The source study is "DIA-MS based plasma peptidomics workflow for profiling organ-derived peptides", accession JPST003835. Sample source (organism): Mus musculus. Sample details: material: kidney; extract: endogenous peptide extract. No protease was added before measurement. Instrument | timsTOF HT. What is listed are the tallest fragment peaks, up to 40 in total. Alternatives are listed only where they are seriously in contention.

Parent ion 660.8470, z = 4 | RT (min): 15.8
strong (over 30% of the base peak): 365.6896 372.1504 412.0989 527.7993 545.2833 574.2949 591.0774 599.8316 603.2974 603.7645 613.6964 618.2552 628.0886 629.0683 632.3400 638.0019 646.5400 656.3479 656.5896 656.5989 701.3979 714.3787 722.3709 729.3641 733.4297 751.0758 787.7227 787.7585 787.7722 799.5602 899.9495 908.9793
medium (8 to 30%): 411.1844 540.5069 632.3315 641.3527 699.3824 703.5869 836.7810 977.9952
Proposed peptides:
1. QRPYPSPGAVLRANAEASRTKQQD (60%)
Measured neutral mass: 2639.359 Da
Fragment assignments:
ion	m/z
b4	545.28
prec-NH3++++	656.59
prec-H2O++++	656.35
prec-H2O++++ iso1	656.60
b21+++	751.08
b6	729.36
y3-H2O	372.15
y18+++	638.00